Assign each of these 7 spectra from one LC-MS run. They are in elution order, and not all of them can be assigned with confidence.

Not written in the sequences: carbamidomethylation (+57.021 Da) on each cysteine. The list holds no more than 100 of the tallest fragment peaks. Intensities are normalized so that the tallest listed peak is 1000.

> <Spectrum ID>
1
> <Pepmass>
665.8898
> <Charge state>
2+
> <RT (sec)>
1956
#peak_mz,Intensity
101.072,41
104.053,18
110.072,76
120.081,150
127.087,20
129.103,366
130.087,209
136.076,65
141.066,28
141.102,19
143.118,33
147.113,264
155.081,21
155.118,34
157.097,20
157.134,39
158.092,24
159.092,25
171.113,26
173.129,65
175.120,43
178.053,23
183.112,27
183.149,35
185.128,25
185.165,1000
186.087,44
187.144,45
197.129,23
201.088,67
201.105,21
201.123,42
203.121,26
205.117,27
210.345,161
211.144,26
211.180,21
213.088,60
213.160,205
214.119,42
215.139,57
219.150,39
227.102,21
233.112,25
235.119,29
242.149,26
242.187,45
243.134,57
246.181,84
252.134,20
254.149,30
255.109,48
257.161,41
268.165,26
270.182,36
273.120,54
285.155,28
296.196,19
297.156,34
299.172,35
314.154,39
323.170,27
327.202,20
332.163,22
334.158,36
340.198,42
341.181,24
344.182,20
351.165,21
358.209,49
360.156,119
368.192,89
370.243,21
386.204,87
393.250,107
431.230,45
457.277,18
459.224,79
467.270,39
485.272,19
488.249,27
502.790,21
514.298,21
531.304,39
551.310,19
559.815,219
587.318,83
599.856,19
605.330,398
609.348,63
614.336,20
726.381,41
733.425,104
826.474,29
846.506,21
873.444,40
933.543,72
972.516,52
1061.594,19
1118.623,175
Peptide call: LVGGASLKPDFVK (confident, 99%)
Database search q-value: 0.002
Measured neutral mass: 1329.765 Da
Identified fragments:
147.113 → y1
246.181 → y2
393.250 → y3
605.330 → y5
733.425 → y6
846.506 → y7
933.543 → y8
467.270 → y8++
502.790 → y9++
1061.594 → y10
531.304 → y10++
1118.623 → y11
559.815 → y11++
609.348 → y12++
213.160 → b2
270.182 → b3
327.202 → b4
485.272 → b6
129.103 → y1-H2O
130.087 → y1-NH3
587.318 → y5-H2O
358.209 → y6-H2O++
185.165 → a2
242.187 → a3
457.277 → a6
157.097 → internal VG
173.129 → internal SL-CO
183.112 → internal SL-H2O
186.087 → internal GGA
201.123 → internal SL
213.088 → internal PD
214.119 → internal VGG
273.120 → internal GGAS
285.155 → internal VGGA
341.181 → internal KPD
360.156 → internal PDF
459.224 → internal PDFV
488.249 → internal KPDF
120.081 → immonium F

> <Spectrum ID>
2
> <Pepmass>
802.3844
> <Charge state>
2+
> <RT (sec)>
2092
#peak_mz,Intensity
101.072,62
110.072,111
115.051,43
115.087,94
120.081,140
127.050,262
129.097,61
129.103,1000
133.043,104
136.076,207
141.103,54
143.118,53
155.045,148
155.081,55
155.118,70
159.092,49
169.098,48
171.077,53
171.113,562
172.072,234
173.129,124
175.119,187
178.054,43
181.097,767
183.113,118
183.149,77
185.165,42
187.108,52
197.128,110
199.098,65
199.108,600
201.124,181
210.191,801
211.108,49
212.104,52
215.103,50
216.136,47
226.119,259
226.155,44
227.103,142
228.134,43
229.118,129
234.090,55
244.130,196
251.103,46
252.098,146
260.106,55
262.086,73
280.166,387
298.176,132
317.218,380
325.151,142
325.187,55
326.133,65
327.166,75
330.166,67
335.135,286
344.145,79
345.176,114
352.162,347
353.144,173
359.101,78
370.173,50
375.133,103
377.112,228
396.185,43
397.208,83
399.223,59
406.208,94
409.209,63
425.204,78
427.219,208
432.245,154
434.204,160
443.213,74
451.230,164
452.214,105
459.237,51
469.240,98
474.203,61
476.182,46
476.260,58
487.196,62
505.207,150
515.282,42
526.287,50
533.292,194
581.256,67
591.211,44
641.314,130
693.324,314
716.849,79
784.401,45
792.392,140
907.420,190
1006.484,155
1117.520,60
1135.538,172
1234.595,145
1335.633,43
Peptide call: GNPTVEVDVCTDKGL (confident, 99%)
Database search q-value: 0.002
Measured neutral mass: 1602.754 Da
Identified fragments:
317.218 → y3
432.245 → y4
533.292 → y5
693.324 → y6
792.392 → y7
907.420 → y8
1006.484 → y9
1135.538 → y10
1234.595 → y11
1335.633 → y12
716.849 → y13++
172.072 → b2
370.173 → b4
469.240 → b5
171.113 → y2-H2O
515.282 → y5-H2O
1117.520 → y10-H2O
155.045 → b2-NH3
252.098 → b3-NH3
352.162 → b4-H2O
353.144 → b4-NH3
451.230 → b5-H2O
452.214 → b5-NH3
581.256 → b6-NH3
280.166 → internal PTV-H2O
298.176 → internal PTV
326.133 → internal EVD-H2O
327.166 → internal TDK-H2O
330.166 → internal TVE
344.145 → internal EVD
345.176 → internal TDK
359.101 → internal CTD-H2O
375.133 → internal DVC
377.112 → internal CTD
427.219 → internal PTVE
443.213 → internal VEVD
474.203 → internal VDVC
476.182 → internal DVCT
505.207 → internal CTDK
526.287 → internal PTVEV
641.314 → internal PTVEVD
133.043 → immonium C(cam)

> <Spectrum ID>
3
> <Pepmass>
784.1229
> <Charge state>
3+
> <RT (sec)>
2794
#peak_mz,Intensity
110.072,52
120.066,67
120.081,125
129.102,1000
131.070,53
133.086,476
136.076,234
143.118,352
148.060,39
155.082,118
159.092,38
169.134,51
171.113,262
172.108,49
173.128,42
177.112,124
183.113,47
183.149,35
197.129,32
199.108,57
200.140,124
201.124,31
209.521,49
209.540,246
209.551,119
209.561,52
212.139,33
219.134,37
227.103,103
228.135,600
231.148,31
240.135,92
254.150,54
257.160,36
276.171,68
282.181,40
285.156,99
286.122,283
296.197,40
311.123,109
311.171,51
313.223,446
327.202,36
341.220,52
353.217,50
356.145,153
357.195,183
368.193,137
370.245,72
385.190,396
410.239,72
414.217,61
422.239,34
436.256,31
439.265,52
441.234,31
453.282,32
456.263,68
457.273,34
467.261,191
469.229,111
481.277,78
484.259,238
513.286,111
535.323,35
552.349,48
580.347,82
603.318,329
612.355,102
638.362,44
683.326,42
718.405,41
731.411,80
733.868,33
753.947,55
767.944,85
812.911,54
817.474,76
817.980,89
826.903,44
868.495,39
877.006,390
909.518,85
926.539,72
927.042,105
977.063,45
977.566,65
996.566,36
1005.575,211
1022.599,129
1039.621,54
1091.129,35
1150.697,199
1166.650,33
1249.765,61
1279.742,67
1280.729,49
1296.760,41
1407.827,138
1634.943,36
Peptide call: IGGIGTVPVGRVETGILKPGMVVT (probable, 90%)
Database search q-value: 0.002
Measured neutral mass: 2349.347 Da
Identified fragments:
120.066 → y1
219.134 → y2
603.318 → y6
731.411 → y7
877.006 → y17++
926.539 → y18++
977.063 → y19++
1005.575 → y20++
171.113 → b2
228.135 → b3
341.220 → b4
201.124 → y2-H2O
868.495 → y17-NH3++
996.566 → y20-H2O++
481.277 → b6-H2O
580.347 → b7-H2O
143.118 → a2
200.140 → a3
313.223 → a4
254.150 → internal PVG
285.156 → internal GGIG
286.122 → internal PGM
296.197 → internal VPV
353.217 → internal VPVG
385.190 → internal PGMV
414.217 → internal KPGM
484.259 → internal PGMVV
638.362 → internal PVGRVE
927.042 → y18++ 13C
977.566 → y19++ 13C

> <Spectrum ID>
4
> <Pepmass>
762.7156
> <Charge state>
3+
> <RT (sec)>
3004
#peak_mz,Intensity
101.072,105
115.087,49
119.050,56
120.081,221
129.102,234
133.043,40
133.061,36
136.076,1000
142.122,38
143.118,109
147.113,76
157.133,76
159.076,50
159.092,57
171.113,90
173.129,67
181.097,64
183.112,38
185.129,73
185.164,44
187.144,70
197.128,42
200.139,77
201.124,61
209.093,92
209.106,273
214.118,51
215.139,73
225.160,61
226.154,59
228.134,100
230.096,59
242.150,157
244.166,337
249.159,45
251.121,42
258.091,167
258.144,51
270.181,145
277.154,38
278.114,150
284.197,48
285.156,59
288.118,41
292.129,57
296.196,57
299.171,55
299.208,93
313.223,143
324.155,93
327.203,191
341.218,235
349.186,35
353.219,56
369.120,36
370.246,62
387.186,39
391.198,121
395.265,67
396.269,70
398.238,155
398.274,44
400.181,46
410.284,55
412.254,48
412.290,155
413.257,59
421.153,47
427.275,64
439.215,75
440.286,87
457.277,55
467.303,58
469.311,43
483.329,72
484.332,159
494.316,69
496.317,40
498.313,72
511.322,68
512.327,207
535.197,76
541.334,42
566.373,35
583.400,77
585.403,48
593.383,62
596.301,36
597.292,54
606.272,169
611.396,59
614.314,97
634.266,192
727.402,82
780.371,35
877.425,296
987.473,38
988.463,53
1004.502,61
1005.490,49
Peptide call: ITDGLNIYNLYQPCYGGVPK isolated at M+1 (confident, 99%)
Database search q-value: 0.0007
Measured neutral mass: 2285.125 Da (M+1 peak)
Identified fragments:
147.113 → y1
244.166 → y2
457.277 → y5
780.371 → y7
877.425 → y8
439.215 → y8++
1005.490 → y9
215.139 → b2
387.186 → b4
614.314 → b6
727.402 → b7
1004.502 → b9
129.102 → y1-H2O
226.154 → y2-H2O
988.463 → y9-NH3
197.128 → b2-H2O
596.301 → b6-H2O
597.292 → b6-NH3
987.473 → b9-NH3
187.144 → a2
214.118 → internal GGV
278.114 → internal YGG
285.156 → internal GLN
341.218 → internal LNI
391.198 → internal NIY
398.238 → internal GLNI
400.181 → internal DGLN
421.153 → internal PCY
535.197 → internal PCYGG
634.266 → internal PCYGGV
101.072 → immonium Q
133.043 → immonium C(cam)
136.076 → immonium Y

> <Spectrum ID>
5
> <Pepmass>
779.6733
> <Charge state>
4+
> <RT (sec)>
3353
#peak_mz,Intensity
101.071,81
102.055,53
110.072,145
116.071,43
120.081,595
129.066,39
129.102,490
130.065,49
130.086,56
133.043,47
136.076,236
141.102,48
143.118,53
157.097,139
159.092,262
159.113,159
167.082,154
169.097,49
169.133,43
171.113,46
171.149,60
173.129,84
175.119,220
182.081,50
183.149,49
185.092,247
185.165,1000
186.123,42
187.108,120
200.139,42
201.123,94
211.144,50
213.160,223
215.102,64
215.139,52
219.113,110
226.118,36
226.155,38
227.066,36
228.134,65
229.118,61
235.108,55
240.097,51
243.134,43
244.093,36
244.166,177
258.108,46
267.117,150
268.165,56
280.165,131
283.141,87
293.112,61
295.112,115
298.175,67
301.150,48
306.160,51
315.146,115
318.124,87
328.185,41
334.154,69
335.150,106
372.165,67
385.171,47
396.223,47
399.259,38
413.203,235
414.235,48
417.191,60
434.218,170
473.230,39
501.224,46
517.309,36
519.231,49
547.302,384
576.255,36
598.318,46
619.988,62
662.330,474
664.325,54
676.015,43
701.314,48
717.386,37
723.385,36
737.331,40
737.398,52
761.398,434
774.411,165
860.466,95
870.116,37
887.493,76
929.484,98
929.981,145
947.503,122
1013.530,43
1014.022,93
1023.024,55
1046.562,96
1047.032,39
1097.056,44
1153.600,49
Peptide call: VIPSLN(+0.98)GKLTGMAFRVPTADVSVVDLVCR (likely, 80%); else VIPSLNGKLTGMAFRVPTADVSVVDLVCR isolated at M+1 (unlikely, 10%)
The extra dalton could be deamidation or an isotope peak.
Measured neutral mass: 3114.664 Da
Identified fragments for the first candidate:
175.119 → y1
335.150 → y2
434.218 → y3
547.302 → y4
662.330 → y5
761.398 → y6
860.466 → y7
947.503 → y8
1046.562 → y9
1097.056 → y20++
1153.600 → y21++
213.160 → b2
318.124 → y2-NH3
417.191 → y3-NH3
929.484 → y8-H2O
598.318 → b12-NH3++
185.165 → a2
280.165 → internal IPS-H2O
298.175 → internal IPS
301.150 → internal N(+0.98)GK
328.185 → internal VDL
385.171 → internal PTAD
413.203 → internal PSLN(+0.98)
414.235 → internal LN(+0.98)GK
120.081 → immonium F
133.043 → immonium C(cam)

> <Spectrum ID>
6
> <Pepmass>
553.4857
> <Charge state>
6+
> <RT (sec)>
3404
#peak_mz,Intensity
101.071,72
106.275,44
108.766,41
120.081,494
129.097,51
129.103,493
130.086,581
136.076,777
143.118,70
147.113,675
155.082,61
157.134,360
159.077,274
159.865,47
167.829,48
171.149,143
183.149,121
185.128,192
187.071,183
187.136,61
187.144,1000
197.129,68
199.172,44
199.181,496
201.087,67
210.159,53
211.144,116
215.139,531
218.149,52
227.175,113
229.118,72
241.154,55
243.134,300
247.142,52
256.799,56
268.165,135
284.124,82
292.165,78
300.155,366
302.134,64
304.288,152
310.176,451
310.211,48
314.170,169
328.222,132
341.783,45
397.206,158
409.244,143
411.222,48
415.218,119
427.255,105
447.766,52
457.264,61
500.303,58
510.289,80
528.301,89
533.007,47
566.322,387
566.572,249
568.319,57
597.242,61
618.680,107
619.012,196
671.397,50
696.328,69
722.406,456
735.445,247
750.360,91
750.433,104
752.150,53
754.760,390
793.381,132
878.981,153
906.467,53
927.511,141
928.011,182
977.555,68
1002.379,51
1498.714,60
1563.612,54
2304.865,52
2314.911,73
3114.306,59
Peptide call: TLIEALDAIIPPERPTDKPLRLPLQDVYK isolated at M+1 (probable, 90%)
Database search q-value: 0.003
Measured neutral mass: 3314.871 Da (M+1 peak)
Identified fragments:
147.113 → y1
310.176 → y2
409.244 → y3
671.397 → y11++
735.445 → y12++
722.406 → y18+++
754.760 → y19+++
215.139 → b2
328.222 → b3
457.264 → b4
528.301 → b5
129.103 → y1-H2O
130.086 → y1-NH3
292.165 → y2-H2O
197.129 → b2-H2O
310.211 → b3-H2O
510.289 → b5-H2O
187.144 → a2
157.134 → internal AL-CO
159.077 → internal DA-CO
183.149 → internal IP-CO
185.128 → internal AL
187.071 → internal DA
199.181 → internal LI-CO
201.087 → internal EA
211.144 → internal IP
227.175 → internal LI
229.118 → internal LD
243.134 → internal IE
300.155 → internal ALD
314.170 → internal IEA
427.255 → internal LIEA
696.328 → internal PERPTD
101.071 → immonium Q
136.076 → immonium Y

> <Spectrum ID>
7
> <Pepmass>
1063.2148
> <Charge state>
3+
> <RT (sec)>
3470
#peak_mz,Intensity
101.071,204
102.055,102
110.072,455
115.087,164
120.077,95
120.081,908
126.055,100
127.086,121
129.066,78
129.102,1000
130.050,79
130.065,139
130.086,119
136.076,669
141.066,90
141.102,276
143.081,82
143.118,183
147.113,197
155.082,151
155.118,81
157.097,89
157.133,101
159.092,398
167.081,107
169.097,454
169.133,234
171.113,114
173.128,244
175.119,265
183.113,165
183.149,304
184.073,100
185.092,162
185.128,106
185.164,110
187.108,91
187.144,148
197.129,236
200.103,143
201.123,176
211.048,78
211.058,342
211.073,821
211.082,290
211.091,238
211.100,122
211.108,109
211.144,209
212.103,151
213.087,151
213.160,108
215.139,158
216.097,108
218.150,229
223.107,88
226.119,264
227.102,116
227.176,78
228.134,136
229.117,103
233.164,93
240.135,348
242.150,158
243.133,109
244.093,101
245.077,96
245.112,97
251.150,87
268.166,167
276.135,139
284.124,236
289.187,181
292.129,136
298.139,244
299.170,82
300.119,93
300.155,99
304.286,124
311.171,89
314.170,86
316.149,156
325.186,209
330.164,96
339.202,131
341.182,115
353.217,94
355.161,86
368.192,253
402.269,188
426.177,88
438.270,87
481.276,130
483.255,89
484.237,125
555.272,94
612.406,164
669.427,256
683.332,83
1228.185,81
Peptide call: LSDPAAQLQDFVIRQDMACGSTIGPILAAK isolated at M+1 (probable, 90%)
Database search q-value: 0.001
Measured neutral mass: 3186.623 Da (M+1 peak)
Identified fragments:
147.113 → y1
218.150 → y2
289.187 → y3
402.269 → y4
612.406 → y6
669.427 → y7
201.123 → b2
316.149 → b3
484.237 → b5
555.272 → b6
683.332 → b7
129.102 → y1-H2O
130.086 → y1-NH3
183.113 → b2-H2O
298.139 → b3-H2O
173.128 → a2
101.071 → immonium Q
120.081 → immonium F

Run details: Sampled organism(s): Macrostomum lignano. Sample conditions: strain: DV1. Digestion protease: trypsin. Tandem mass spectra were obtained on Q Exactive by means of HCD fragmentation.